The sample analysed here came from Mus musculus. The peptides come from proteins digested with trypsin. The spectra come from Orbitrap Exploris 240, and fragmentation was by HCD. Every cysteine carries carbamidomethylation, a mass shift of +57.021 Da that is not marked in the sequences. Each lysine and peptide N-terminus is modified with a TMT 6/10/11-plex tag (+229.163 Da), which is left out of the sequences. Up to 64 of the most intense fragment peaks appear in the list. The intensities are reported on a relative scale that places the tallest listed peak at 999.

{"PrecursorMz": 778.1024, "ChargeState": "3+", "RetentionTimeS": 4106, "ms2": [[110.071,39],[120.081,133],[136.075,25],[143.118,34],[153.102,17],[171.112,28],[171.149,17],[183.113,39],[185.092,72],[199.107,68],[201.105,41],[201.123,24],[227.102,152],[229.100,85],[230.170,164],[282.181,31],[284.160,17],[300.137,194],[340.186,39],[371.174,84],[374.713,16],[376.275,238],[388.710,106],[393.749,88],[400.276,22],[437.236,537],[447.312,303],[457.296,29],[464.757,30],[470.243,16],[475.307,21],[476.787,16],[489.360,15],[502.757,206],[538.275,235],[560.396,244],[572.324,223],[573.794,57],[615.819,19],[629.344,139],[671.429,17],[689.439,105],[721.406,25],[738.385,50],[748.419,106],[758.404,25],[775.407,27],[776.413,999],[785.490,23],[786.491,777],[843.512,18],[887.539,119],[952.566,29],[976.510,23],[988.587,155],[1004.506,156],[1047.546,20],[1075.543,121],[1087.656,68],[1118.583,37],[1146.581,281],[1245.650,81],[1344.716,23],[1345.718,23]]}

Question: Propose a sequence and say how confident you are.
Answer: GIGN[+0.9840]GFPMAAVVTTPEIAK (0.99)

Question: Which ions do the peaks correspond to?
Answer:
120.081: imm. F
143.118: internal IG-28
171.112: internal IG
183.113: internal VT-18
199.107: internal TP
201.105: internal PM-28
201.123: internal VT
227.102: internal PE
229.100: internal PM
230.170: tag ion
300.137: internal PMA
340.186: internal PEI
371.174: internal PMAA
376.275: y1
393.749: y5^2
400.276: b2
447.312: y2
457.296: b3
470.243: internal PMAAV
560.396: y3
572.324: b4
629.344: b5
671.429: y4-18
689.439: y4
748.419: a6
758.404: b6-18
776.413: b6
786.491: y5
887.539: y6
976.510: a8
988.587: y7
1004.506: b8
1047.546: a9
1075.543: b9
1087.656: y8
1118.583: a10
1146.581: b10
1245.650: b11
1344.716: b12
1345.718: b12 isotope

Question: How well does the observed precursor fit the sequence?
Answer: We calculate m/z 778.1044, so the error is -2.6 ppm.

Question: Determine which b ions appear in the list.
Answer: b2, b3, b4, b5, b6, b8, b9, b10, b11 and b12.

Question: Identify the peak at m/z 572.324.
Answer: m/z 572.324, ion b4, the first 4 residues (GIGN), charge 1+.

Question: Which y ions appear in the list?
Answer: y1, y2, y3, y4, y5, y6, y7 and y8.